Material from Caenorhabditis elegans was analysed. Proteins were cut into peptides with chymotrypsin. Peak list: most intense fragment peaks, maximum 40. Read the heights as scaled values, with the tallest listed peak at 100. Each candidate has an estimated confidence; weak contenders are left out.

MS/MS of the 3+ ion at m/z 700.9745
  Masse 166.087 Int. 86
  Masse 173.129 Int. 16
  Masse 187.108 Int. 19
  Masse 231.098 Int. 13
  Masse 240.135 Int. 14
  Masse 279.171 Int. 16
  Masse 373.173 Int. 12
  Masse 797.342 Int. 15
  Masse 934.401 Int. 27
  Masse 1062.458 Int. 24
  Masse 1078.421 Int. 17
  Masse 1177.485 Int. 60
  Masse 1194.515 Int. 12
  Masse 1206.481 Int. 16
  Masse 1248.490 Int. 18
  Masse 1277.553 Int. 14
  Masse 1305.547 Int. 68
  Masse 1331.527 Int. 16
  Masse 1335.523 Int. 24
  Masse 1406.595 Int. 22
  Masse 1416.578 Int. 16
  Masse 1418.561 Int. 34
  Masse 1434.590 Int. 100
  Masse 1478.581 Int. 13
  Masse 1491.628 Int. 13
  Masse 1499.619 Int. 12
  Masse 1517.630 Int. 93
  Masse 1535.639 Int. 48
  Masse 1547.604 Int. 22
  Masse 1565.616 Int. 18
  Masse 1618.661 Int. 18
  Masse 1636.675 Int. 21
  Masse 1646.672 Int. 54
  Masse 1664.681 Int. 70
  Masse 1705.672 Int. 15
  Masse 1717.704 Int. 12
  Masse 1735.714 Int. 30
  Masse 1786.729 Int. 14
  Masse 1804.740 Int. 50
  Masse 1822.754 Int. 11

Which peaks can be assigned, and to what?
y1+ = 166.087 | y2+ = 279.171 | b2+ = 187.108 | b4+ = 373.173 | b8+ = 797.342 | b9+ = 934.401 | b10+ = 1062.458 | b11+ = 1177.485 | b12+ = 1305.547 | b13+ = 1434.590 | b14+ = 1535.639 | b15+ = 1664.681 | b16+ = 1735.714 | b17+ = 1822.754 | b3-H2O+ = 240.135 | b13-H2O+ = 1416.578 | b14-H2O+ = 1517.630 | b15-H2O+ = 1646.672 | b16-H2O+ = 1717.704 | b17-H2O+ = 1804.740 | a12+ = 1277.553 | a13+ = 1406.595 | int ET = 231.098

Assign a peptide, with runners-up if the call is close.
VSADEASHHQDQETEASIF
Match confidence: 99%

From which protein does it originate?
Transmembrane protein (CELE_F13D12.5, Q19393), residues 378 to 396.

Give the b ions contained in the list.
b2, b4, b8, b9, b10, b11, b12, b13, b14, b15, b16 and b17.

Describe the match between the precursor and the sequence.
A theoretical m/z of 700.9750 puts the error at -0.7 ppm.